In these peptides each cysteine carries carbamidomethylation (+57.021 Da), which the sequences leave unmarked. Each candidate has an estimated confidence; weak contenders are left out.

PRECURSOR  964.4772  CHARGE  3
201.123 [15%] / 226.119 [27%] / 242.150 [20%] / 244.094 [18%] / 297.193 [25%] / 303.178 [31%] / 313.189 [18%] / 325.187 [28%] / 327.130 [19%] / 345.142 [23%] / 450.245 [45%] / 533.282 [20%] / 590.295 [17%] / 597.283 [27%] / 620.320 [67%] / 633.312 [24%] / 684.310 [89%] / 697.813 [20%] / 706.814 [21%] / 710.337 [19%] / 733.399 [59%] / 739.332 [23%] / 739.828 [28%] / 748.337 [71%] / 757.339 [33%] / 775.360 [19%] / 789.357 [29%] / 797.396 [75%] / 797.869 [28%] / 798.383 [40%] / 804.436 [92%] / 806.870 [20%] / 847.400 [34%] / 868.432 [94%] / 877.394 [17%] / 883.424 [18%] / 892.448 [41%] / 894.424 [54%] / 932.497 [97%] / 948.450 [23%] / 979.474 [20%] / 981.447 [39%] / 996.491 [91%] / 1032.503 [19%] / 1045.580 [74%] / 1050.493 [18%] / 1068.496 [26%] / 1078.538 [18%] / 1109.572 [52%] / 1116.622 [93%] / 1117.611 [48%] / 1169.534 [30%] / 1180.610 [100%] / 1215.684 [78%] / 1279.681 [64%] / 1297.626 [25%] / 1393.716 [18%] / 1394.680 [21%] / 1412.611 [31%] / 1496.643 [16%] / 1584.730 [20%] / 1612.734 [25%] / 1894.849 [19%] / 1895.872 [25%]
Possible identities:
#1 QRNSFGGFSSTQDTVVALQALSM[Oxidation]FGAR 0.99
Theoretical neutral mass: 2890.4032 Da | Mass error: +2.3 ppm | Cleavages seen: 17 of 26 | Protein match: Uncharacterized protein (DPMN_108189, A0A9D4QKP6) | Location: 604-630 | Taxon: Dreissena polymorpha
Peak annotations:
  201.123 internal-TV
  242.150 internal-LQ
  244.094 internal-QD
  303.178 y3
  313.189 internal-ALQ
  327.130 internal-TQD-H2O
  345.142 internal-TQD
  450.245 y4
  533.282 y5-CH4SO
  597.283 y5
  633.312 b5
  684.310 y6
  697.813 b13-H2O++
  706.814 b13++
  733.399 y7-CH4SO
  748.337 b14-H2O++
  757.339 b14++
  797.396 y7
  797.869 b15-H2O++
  804.436 y8-CH4SO
  806.870 b15++
  847.400 b16-H2O++
  868.432 y8
  877.394 b8-NH3
  883.424 b17-NH3++
  894.424 b8
  932.497 y9-CH4SO
  948.450 b18++
  979.474 y9-NH3
  981.447 b9
  996.491 y9
  1045.580 y10-CH4SO
  1068.496 b10
  1109.572 y10
  1169.534 b11
  1180.610 y11
  1215.684 y12-CH4SO
  1279.681 y12
  1412.611 b13
  1496.643 b14-NH3
  1584.730 a15
  1612.734 b15

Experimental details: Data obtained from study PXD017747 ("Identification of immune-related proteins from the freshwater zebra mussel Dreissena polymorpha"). The biological material was derived from Dreissena polymorpha. Cleaved with trypsin. Acquisition was done on Q Exactive HF.